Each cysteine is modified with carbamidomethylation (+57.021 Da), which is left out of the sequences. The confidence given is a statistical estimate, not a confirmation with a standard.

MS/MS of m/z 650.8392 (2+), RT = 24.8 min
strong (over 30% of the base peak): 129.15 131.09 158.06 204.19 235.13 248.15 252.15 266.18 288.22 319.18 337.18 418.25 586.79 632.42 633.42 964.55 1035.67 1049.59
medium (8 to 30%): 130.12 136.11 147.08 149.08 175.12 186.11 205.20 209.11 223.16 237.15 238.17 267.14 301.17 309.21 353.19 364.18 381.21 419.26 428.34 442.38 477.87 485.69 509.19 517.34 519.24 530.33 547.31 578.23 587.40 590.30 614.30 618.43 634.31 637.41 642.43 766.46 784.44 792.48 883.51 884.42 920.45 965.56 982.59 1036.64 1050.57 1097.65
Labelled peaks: b2 or y1-H2O 129.15, y1 147.08, y2-H2O 186.11, y2 204.19, b3-H2O 248.15, b3 266.18, y3-H2O 301.17, a4 309.21, y3 319.18, b4 337.18, y4 418.25, y4 iso1 419.26, b9++ 442.38, b6 509.19, y5 517.34, y11++ 586.79, b7 637.41, b8-H2O 766.46, b8 784.44, y7 792.48, b9 883.51, b9 iso1 884.42, y9 964.55, b10 982.59, y10 1035.67, y10 iso1 1036.64, b11 1097.65
Proposed peptide: GAHAGDKFVVDGK
Estimated confidence: 99%
Modifications: none
Intensity explained: 49%
Species: Trypanosoma brucei
Neutral mass: 1299.664 Da

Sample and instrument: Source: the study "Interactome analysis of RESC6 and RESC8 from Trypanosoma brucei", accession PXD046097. Species sampled: Trypanosoma brucei. Sample details: strain: procyclic form 29-13; material: mitochondrial extract; extract: streptavidin pulldown of biotinylated proteins; genotype: parental (no TurboID). Proteolysis was carried out with trypsin. The measurements used Orbitrap Fusion Lumos as the mass spectrometer and HCD for fragmentation. Low-resolution MS/MS; allow 0.5 m/z on fragment masses.